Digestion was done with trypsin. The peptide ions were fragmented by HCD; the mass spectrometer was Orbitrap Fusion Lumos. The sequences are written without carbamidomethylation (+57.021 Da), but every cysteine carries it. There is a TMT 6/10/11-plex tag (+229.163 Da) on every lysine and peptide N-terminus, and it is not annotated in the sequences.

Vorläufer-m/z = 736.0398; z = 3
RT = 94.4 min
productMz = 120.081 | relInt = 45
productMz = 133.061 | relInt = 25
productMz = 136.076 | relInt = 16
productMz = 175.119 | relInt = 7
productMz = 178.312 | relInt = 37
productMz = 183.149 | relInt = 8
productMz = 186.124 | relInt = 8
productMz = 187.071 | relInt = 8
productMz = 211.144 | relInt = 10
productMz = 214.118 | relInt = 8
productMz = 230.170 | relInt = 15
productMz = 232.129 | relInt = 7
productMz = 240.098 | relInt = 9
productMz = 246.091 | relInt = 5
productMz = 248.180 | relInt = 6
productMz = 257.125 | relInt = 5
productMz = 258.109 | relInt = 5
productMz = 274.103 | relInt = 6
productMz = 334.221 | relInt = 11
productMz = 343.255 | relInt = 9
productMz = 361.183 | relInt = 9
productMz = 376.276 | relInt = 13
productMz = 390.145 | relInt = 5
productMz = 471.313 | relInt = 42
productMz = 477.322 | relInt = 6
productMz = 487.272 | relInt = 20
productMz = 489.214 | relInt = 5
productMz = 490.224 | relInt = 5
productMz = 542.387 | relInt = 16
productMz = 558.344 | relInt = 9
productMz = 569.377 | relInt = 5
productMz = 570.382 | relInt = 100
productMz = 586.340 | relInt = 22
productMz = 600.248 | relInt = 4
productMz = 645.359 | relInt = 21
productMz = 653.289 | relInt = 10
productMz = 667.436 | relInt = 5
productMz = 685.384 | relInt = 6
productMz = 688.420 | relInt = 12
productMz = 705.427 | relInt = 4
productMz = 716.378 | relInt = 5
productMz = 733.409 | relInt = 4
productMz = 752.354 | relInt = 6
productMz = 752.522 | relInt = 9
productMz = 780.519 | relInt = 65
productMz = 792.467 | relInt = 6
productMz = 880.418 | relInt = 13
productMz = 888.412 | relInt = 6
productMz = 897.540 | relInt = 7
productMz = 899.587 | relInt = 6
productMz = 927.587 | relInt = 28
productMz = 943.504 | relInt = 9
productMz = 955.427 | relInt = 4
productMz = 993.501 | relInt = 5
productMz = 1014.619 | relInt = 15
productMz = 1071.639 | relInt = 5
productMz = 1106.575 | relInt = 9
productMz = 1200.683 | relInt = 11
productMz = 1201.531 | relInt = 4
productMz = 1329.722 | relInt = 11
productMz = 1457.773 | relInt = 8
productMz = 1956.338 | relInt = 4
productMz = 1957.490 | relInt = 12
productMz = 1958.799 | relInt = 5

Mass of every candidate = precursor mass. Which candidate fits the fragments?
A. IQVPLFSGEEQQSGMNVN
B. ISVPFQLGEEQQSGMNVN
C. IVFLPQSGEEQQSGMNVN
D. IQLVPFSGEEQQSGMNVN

Best fit: A
Series b and y, matched ions: 13 for A, 8 for B, 9 for C and 11 for D.

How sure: 99%
Identified fragments:
- 133.061: y1
- 232.129: y2
- 343.255: b1
- 471.313: b2
- 570.382: b3
- 667.436: b4
- 780.519: b5
- 927.587: b6
- 1014.619: b7
- 1071.639: b8
- 1200.683: b9
- 1329.722: b10
- 1457.773: b11
- 214.118: y2-H2O
- 542.387: a3
- 752.522: a5
- 899.587: a6
- 183.149: int PL-CO
- 187.071: int GE
- 211.144: int PL
- 240.098: int EQ-H2O
- 246.091: int MN
- 257.125: int QQ
- 258.109: int EQ
- 274.103: int SGE
- 390.145: int SGMN
- 120.081: Imm-F
- 230.170: intact tag